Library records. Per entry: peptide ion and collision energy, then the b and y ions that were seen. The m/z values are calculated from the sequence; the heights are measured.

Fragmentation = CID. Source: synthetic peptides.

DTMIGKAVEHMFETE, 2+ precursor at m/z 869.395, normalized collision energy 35
(249.108 0.03)[y2] (348.122 0.16)[b3] (359.184 0.02)[b7^2+] (378.151 0.07)[y3] (461.206 0.13)[b4] (473.239 0.02)[b9^2+] (511.218 0.03)[y8^2+] (518.228 0.10)[b5] (525.219 0.10)[y4] (541.769 0.13)[b10^2+]
(546.737 0.03)[y9^2+] (607.289 0.09)[b11^2+] (610.784 0.05)[y10^2+] (639.295 0.12)[y11^2+] (646.323 0.12)[b6] (656.260 0.15)[y5] (680.823 0.27)[b12^2+] (695.837 0.24)[y12^2+] (717.360 0.19)[b7] (745.344 0.63)[b13^2+]
(761.357 0.24)[y13^2+] (793.319 0.49)[y6] (795.868 1.00)[b14^2+] (811.881 0.56)[y14^2+] (816.428 0.44)[b8] (922.361 0.27)[y7] (945.471 0.30)[b9] (1021.430 0.20)[y8] (1082.530 0.42)[b10] (1092.467 0.35)[y9]
(1213.570 0.47)[b11] (1220.562 0.13)[y10] (1277.583 0.52)[y11] (1360.639 0.22)[b12] (1390.667 0.07)[y12] (1489.681 0.07)[b13] (1590.729 0.01)[b14]

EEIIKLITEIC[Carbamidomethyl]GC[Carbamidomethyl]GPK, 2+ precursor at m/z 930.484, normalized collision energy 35
(372.177 0.12)[b3] (485.261 0.08)[b4] (518.239 0.08)[y5] (613.356 0.08)[b5] (678.270 0.20)[y6] (688.357 0.20)[y12^2+] (726.440 0.32)[b6] (744.899 0.20)[y13^2+] (791.354 0.32)[y7] (801.441 0.20)[y14^2+]
(808.905 0.12)[b14^2+] (839.524 0.32)[b7] (857.431 0.16)[b15^2+] (865.963 0.40)[y15^2+] (920.396 0.64)[y8] (1021.444 1.00)[y9] (1069.614 0.12)[b9] (1134.528 0.76)[y10] (1182.698 0.08)[b10] (1247.612 0.84)[y11]
(1342.729 0.12)[b11] (1375.707 0.20)[y12] (1488.791 0.08)[y13] (1616.802 0.16)[b14]

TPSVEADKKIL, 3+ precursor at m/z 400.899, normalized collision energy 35
(187.144 0.03)[y3^2+] (199.108 0.19)[b2] (245.186 0.03)[y2] (251.192 0.11)[y4^2+] (308.705 0.05)[y5^2+] (344.224 0.27)[y6^2+] (373.281 0.05)[y3] (385.208 0.19)[b4] (408.745 0.03)[y7^2+] (458.279 0.14)[y8^2+]
(478.756 0.08)[b9^2+] (501.376 1.00)[y4] (514.251 0.08)[b5] (535.298 0.14)[b10^2+] (550.322 0.86)[y10^2+] (616.403 0.05)[y5] (687.440 0.03)[y6] (700.315 0.05)[b7]

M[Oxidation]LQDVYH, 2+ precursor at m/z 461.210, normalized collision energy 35
(156.077 0.14)[y1] (261.127 0.35)[b2] (319.140 0.37)[y2] (331.151 0.05)[y5^2+] (387.693 0.02)[y6^2+] (389.185 0.45)[b3] (418.208 0.20)[y3] (504.212 0.11)[b4] (533.235 0.68)[y4] (603.281 0.13)[b5]
(661.294 1.00)[y5] (766.344 0.07)[b6] (774.378 0.09)[y6]

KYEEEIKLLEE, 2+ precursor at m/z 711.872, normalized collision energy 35
(277.103 0.13)[y2] (292.166 0.10)[b2] (340.150 0.03)[b5^2+] (372.729 0.02)[y6^2+] (390.187 0.10)[y3] (421.208 0.14)[b3] (437.250 0.03)[y7^2+] (460.740 0.03)[b7^2+] (501.771 0.04)[y8^2+] (503.271 0.16)[y4]
(517.282 0.13)[b8^2+] (550.251 0.14)[b4] (566.293 0.04)[y9^2+] (573.824 0.31)[b9^2+] (631.366 0.48)[y5] (638.345 0.99)[b10^2+] (647.824 0.29)[y10^2+] (679.293 0.42)[b5] (744.450 0.32)[y6] (792.377 1.00)[b6]
(873.493 0.23)[y7] (920.472 0.46)[b7] (1002.535 0.27)[y8] (1033.556 0.52)[b8] (1131.578 0.40)[y9] (1146.641 0.88)[b9] (1275.683 0.09)[b10] (1294.641 0.58)[y10]

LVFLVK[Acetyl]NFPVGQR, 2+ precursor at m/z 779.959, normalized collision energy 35
(303.178 0.03)[y2] (360.228 0.29)[b3] (459.267 0.08)[y4] (473.312 0.12)[b4] (494.272 0.02)[y8^2+] (543.806 0.01)[y9^2+] (556.320 1.00)[y5] (572.381 0.17)[b5] (600.363 0.05)[b10^2+] (673.883 0.29)[y11^2+]
(703.389 0.33)[y6] (723.417 0.03)[y12^2+] (742.486 0.25)[b6] (817.432 0.34)[y7] (856.529 0.18)[b7] (987.537 0.42)[y8] (1003.598 0.54)[b8] (1086.605 0.15)[y9] (1100.650 0.03)[b9] (1199.719 0.24)[b10]
(1256.740 0.04)[b11] (1346.758 0.01)[y11] (1384.799 0.11)[b12]

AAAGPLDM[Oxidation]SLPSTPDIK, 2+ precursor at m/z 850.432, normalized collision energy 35
(260.197 0.04)[y2] (472.277 0.25)[y4] (481.277 0.02)[b6] (573.324 0.05)[y5] (596.304 0.03)[b7] (660.356 0.03)[y6] (715.366 0.27)[y13^2+] (743.339 0.03)[b8] (743.877 0.32)[y14^2+] (757.409 1.00)[y7]
(779.395 0.26)[y15^2+] (814.914 0.02)[y16^2+] (830.371 0.03)[b9] (870.493 0.06)[y8] (943.455 0.37)[b10] (957.525 0.08)[y9] (1040.508 0.02)[b11] (1104.561 0.10)[y10] (1127.540 0.03)[b12] (1219.588 0.09)[y11]
(1228.588 0.16)[b13] (1429.724 0.03)[y13] (1440.667 0.05)[b15] (1553.752 0.04)[b16]